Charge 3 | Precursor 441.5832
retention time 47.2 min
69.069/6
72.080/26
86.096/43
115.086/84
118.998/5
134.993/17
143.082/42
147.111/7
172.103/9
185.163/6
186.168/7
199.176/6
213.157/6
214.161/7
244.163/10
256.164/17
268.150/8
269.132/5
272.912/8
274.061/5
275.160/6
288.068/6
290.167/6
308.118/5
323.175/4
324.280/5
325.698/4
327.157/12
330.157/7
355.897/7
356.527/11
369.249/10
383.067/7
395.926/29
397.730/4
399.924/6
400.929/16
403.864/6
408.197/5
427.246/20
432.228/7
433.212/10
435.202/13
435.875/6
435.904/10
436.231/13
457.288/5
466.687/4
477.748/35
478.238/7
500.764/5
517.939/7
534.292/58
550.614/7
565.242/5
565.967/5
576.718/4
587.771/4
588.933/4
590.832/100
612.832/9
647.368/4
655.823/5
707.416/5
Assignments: 147.111 y1; 244.163 y2; 457.288 y4; 397.730 y7++; 477.748 y8++; 534.292 y9++; 356.527 y9+++; 590.832 y10++; 143.082 b1; 256.164 b2; 369.249 b3; 115.086 a1; 435.904 parent-NH3+++; 72.080 imm. V; 86.096 imm. L/I
Top candidate: [Carbamyl]-VILC[Carbamidomethyl]SHLGRPK, probability 85%
PTMs: carbamylation on the N-terminus and carbamidomethylation on C4; Formula: C57H99N19O15S; Share of listed intensity explained: 55%; Bond coverage: 7 of 10; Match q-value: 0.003; Protein: Phosphoglycerate kinase (L484_003013, W9QWX1); Residues: 59-69

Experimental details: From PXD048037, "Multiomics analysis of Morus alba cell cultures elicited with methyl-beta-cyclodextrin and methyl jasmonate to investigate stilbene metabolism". The sample analysed here came from Morus alba. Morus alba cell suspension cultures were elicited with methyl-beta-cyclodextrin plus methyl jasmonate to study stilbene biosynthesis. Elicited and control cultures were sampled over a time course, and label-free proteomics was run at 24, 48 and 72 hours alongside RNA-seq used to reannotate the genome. Experimental condition: material: suspension culture cells; extract: total protein, phenol extraction, tryptic digest. The proteins had been digested by trypsin. Precursors were fragmented using CID; instrument: 6550 iFunnel Q-TOF LC/MS.